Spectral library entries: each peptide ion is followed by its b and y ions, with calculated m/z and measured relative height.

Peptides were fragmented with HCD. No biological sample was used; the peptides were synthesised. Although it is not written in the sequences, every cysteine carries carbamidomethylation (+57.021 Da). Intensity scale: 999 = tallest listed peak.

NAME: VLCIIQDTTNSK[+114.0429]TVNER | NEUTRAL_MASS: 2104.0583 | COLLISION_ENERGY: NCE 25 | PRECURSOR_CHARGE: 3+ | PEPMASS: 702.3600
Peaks
175.12(80) y1+
213.16(330) b2+
373.19(410) b3+
418.20(150) y3+
486.27(170) b4+
517.27(70) y4+
618.32(260) y5+
632.32(60) y10++
753.86(280) y12++
810.40(759) y13++
860.46(90) y6+
866.94(539) y14++
946.96(999) y15++
1061.53(110) y8+
1162.58(100) y9+
1378.66(120) y11+

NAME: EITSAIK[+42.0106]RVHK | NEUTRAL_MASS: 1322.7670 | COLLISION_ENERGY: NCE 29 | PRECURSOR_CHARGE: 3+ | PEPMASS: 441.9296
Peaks
147.11(80) y1+
243.13(40) b2+
284.17(60) y2+
355.23(70) y5++
383.24(20) y3+
411.77(140) y6++
447.29(360) y7++
490.80(739) y8++
539.34(40) y4+
541.33(999) y9++
589.34(20) b10++
597.87(20) y10++
709.45(80) y5+
822.53(50) y6+
893.57(40) y7+

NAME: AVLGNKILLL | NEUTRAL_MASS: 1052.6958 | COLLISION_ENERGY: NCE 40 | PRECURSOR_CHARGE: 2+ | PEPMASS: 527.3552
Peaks
132.10(500) y1+
171.11(999) b2+
245.19(370) y2+
284.20(110) b3+
341.22(50) b4+
455.26(100) b5+
583.36(260) b6+
599.45(40) y5+
696.44(649) b7+
713.49(30) y6+
770.51(100) y7+
809.52(310) b8+
883.60(60) y8+
922.61(30) b9+